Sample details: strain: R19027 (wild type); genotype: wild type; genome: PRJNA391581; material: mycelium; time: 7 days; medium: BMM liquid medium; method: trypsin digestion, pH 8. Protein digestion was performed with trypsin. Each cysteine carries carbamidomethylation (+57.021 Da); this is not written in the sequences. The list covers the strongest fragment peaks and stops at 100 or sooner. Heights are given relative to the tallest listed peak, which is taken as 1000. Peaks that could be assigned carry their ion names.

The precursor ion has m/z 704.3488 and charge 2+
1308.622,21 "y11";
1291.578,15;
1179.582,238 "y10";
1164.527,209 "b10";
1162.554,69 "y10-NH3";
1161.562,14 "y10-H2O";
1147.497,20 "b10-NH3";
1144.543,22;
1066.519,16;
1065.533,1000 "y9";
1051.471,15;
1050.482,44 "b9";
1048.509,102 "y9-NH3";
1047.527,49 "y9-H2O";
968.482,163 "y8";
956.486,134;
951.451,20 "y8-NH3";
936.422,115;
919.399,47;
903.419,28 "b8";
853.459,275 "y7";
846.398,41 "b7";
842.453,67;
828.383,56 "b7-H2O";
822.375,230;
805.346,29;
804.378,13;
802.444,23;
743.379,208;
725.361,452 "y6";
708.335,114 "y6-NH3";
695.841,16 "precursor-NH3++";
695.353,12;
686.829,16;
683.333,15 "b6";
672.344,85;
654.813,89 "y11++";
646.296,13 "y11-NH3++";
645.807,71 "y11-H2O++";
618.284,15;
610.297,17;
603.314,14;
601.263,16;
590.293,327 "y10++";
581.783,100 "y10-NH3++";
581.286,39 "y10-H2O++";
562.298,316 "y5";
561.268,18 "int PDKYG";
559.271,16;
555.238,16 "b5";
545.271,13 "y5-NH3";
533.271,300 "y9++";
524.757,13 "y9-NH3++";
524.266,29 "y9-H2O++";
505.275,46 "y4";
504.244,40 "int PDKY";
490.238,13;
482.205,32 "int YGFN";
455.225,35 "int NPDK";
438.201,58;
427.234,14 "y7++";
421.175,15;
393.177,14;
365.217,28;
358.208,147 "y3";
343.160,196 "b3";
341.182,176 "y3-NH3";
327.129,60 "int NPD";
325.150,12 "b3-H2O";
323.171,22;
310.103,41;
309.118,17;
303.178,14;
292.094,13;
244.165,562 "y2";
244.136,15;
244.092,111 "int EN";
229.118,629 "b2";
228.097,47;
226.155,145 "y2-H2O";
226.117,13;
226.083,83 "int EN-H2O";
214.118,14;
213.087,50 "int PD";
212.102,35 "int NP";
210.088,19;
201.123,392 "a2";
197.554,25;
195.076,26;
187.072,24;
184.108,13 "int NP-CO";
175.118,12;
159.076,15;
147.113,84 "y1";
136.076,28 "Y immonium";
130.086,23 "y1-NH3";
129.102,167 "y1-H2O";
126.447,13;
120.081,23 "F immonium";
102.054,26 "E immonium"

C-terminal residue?
Lysine, K.

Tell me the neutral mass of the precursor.
The neutral mass is 1406.683 Da, from (m/z − 1.00728) × 2.

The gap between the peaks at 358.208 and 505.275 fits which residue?
Observed 147.067, residue mass 147.068, matched to phenylalanine (F).

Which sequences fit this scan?
VENPDKYGFNPK
Certainty: 0.99

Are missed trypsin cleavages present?
1 in total, after K6.

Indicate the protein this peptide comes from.
U-box domain-containing protein (SMACR_04077, A0A8S8ZK50), residues 908 to 919.

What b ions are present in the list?
b2, b3, b5, b6, b7, b8, b9 and b10.

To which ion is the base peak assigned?
At m/z 1065.533: y9, corresponding to the last 9 residues (PDKYGFNPK), charge 1+.